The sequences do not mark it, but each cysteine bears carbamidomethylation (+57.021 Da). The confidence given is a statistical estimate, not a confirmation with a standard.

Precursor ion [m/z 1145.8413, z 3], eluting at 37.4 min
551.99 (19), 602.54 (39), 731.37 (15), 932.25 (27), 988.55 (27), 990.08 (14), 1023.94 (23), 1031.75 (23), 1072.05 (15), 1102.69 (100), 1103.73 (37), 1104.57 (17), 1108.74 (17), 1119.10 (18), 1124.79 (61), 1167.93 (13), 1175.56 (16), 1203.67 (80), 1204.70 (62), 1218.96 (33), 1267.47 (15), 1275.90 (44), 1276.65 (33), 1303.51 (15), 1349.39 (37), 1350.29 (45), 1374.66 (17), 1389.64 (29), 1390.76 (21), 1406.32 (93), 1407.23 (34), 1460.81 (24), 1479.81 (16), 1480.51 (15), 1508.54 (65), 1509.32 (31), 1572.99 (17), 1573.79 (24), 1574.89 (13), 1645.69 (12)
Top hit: M(+15.99)GSEGFNFNSSAEIMDEIASVTPSYAGVSHER, probability 90%
Formula: C145H219N39O54S2
Monoisotopic mass: 3434.5031 Da
Error: -0.3 ppm
Explained intensity: 68%
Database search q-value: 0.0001
Protein match: Formate dehydrogenase subunit alpha (B2M23_12645, A0AAC9QV84)
Precursor neutral mass: 3434.502 Da
Stretches of unproven order: M1-S3, S10-E13, I14-E17, S20-V21, P23-R32
Matched peaks: 551.99 -> y10(2+); 602.54 -> y11(2+); 988.55 -> b18(2+) or y9-NH3; 1023.94 -> b19(2+); 1031.75 -> y19(2+); 1102.69 -> y10; 1103.73 -> y10 iso1; 1167.93 -> b22(2+); 1203.67 -> y11; 1204.70 -> y11 iso1; 1218.96 -> y23(2+); 1275.90 -> y24(2+); 1349.39 -> y25(2+); 1374.66 -> b13; 1389.64 -> y13; 1390.76 -> y13 iso1; 1406.32 -> y26(2+); 1460.81 -> y14; 1479.81 -> y27(2+); 1508.54 -> y28(2+); 1572.99 -> y29(2+); 1573.79 -> y15; 1574.89 -> y15 iso1

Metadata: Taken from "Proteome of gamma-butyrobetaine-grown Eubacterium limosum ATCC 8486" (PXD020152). Sample from Eubacterium limosum. The digest was prepared with trypsin. Analysis was carried out on Orbitrap Fusion. Fragment m/z values are accurate only to about 0.5.